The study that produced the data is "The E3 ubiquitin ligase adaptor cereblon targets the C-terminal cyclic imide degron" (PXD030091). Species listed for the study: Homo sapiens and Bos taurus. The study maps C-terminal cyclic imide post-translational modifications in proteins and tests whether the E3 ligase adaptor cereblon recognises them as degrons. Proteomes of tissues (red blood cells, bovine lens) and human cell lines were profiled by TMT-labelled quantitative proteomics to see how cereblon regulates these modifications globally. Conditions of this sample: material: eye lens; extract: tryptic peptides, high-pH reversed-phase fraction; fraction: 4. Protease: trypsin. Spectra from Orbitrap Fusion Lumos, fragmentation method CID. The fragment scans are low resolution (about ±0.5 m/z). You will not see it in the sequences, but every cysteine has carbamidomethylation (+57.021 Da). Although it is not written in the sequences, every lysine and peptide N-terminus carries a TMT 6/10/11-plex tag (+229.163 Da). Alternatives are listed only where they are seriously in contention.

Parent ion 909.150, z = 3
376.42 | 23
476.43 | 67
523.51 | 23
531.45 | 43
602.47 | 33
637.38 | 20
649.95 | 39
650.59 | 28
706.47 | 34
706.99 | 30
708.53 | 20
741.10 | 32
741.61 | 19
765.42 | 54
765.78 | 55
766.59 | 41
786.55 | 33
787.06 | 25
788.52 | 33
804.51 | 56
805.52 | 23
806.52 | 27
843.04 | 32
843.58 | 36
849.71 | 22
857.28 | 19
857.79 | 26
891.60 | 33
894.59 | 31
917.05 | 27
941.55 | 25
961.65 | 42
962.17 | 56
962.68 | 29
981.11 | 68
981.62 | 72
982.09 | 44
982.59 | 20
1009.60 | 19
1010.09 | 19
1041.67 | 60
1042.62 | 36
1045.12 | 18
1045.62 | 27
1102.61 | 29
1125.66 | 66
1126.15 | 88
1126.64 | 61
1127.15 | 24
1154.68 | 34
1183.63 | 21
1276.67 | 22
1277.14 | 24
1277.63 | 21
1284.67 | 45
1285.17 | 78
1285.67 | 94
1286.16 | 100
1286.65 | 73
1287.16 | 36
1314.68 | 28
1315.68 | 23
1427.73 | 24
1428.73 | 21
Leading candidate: MDAQEHKLCLFEGANFK
Confidence: firm, 99%
Not ruled out: none in contention
PTMs: only the fixed ones
Monoisotopic mass: 2724.4336 Da
From protein: Beta-crystallin B1 (CRYBB1, P07318)
Residues: 145-161
Protein's organism: Bos taurus
Assigned peaks:
376.42,y1
476.43,b2
523.51,y2
637.38,y3
649.95,b7²⁺
706.47,b8²⁺
708.53,y4
765.78,y5
786.55,b9²⁺
804.51,b5
805.52,b5 iso1
843.04,b10²⁺
894.59,y6
941.55,b6
961.65,y12²⁺
981.11,b12²⁺
1009.60,b13²⁺
1041.67,y7
1042.62,y7 iso1
1045.12,b14²⁺
1125.66,y15²⁺
1154.68,y8
1314.68,y9
1315.68,y9 iso1
1427.73,y10
1428.73,y10 iso1